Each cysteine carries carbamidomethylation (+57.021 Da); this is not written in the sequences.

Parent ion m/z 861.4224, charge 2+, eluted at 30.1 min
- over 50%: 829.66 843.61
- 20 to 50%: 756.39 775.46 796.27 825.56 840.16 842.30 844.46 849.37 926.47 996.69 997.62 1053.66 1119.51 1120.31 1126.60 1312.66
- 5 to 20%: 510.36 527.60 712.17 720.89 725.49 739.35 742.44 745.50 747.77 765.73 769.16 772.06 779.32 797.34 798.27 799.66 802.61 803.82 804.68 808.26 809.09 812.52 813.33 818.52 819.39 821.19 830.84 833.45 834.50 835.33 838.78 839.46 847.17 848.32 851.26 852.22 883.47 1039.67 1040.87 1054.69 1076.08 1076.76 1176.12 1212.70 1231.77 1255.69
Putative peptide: (+26.02)-LAAQGEENSGTQSIYK (confidence 80%); or none of these (confidence 20%)
Peak identities: 510.36: y4, 720.89: y13 2+, 725.49: b7, 739.35: y6, 756.39: y14 2+, 839.46: b8, 883.47: y8, 926.47: b9, 997.62: y9, 1126.60: y10, 1212.70: b12, 1255.69: y11, 1312.66: y12

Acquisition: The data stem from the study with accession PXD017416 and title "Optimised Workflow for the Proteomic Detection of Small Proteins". The material is from Bacillus subtilis subsp. subtilis str. 168. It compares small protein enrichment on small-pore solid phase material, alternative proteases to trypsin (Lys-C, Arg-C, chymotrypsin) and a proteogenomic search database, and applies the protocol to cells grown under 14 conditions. The sample: strain: 168 trp+; material: cells (intracellular proteins); extract: Lys-C digest; method: LTQ Orbitrap Elite, CID. The peptides come from proteins digested with trypsin. The fragments were produced by CID. Fragment m/z values are accurate only to about 0.5.